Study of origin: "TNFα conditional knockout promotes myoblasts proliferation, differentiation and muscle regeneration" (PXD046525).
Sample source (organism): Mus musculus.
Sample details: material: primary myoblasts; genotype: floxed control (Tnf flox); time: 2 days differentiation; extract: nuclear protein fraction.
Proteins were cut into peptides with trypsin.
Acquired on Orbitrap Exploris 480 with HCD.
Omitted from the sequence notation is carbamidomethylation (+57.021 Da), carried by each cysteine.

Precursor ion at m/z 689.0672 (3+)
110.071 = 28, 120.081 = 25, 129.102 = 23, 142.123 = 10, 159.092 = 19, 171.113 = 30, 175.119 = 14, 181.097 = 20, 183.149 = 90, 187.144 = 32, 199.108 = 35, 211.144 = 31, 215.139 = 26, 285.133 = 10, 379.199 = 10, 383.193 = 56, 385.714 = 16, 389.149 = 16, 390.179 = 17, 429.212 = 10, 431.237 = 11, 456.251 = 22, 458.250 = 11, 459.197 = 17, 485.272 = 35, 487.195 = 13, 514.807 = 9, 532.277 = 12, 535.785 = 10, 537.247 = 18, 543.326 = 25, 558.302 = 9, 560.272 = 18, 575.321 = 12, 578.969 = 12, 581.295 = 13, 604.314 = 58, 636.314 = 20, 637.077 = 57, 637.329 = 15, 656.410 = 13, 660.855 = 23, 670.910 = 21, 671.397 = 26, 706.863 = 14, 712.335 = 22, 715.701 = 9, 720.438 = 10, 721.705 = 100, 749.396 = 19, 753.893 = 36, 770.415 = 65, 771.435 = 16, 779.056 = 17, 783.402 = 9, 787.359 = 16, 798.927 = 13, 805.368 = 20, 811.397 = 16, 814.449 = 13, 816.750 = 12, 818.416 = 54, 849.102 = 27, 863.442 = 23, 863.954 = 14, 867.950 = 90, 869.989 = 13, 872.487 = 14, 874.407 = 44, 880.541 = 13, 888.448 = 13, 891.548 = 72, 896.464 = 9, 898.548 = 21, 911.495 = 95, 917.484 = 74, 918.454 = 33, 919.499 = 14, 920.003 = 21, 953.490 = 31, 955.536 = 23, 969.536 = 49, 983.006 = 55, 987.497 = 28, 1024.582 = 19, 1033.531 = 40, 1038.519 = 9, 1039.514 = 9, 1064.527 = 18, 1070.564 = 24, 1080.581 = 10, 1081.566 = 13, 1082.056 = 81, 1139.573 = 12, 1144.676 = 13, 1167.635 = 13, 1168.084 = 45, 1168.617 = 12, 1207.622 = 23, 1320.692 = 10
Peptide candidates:
  QPHVLLPLPTPTDLPGLTR (highly likely, 90%)
Modifications: none
Intensity explained: 11%
Cleavages seen: 8 of 18
Precursor neutral mass: 2064.180 Da
Order not shown by the fragments: Q1-L5, L6-L8, P9-T10, P15-T18
Peak identities:
y9	969.54
y9^2	485.27
imm H	110.07
b6-17	671.40
y5	543.33
b8	898.55
y7	771.44
y8	872.49
y1	175.12
b8-18	880.54
y6	656.41
y11	1167.64
b5	575.32
b5-17	558.30